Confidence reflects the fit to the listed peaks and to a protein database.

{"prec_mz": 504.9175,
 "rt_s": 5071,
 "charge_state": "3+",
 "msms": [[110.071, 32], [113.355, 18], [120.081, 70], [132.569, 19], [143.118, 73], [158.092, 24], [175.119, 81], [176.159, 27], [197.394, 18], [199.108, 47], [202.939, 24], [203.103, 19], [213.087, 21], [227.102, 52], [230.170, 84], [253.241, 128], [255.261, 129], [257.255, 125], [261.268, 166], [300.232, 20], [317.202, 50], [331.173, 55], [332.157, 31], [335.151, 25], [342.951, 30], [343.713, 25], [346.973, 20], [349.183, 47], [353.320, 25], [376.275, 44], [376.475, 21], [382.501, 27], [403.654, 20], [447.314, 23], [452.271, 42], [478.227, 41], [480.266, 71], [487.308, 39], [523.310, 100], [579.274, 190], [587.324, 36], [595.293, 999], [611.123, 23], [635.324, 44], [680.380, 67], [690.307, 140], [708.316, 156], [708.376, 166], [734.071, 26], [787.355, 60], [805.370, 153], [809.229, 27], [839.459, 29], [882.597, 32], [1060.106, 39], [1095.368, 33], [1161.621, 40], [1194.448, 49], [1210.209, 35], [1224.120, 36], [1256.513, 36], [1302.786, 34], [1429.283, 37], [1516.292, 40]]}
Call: [TMT6plex]-SYDLPETESSR - secure
Mods: a TMT 6/10/11-plex tag on the N-terminus; Formula: C61[13C]4H102N15[15N]O25; Precursor mass error: +0.0 ppm; Share of listed intensity explained: 57%; Backbone bonds with an ion: 9 of 10; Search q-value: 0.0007; Protein: Rootletin (MGAL_10B030738, A0A8B6DTX0); Residues: 474-484; Taxon: Mytilus galloprovincialis; Residues whose order the peaks leave open: none
Peak assignments: 595.293: b3, 579.274: y5, 708.376: b4, 708.316: y6, 805.370: y7, 690.307: y6-H2O, 230.170: whole tag, 175.119: y1, 480.266: b2, 680.380: a4, 787.355: y7-H2O, 331.173: y3-H2O, 227.102: internal-PE, 317.202: b1, 349.183: y3, 199.108: internal-PE-CO, 452.271: a2, 478.227: y4, 332.157: y3-NH3, 158.092: y1-NH3

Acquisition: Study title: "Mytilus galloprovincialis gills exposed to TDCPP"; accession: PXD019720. The sample was sourced from Mytilus galloprovincialis. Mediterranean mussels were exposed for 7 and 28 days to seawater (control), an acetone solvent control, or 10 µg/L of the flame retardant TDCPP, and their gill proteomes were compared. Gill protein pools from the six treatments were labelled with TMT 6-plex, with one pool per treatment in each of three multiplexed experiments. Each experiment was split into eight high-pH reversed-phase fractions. Sample details: run type: fraction series; material: gills; mixed conditions: control, solvent control (acetone) and TDCPP 10 µg/L at 7 and 28 days; extract: high pH reversed-phase peptide fraction; fraction: fraction 1. Cleavage enzyme: trypsin. Analysis was carried out on LTQ Orbitrap Elite.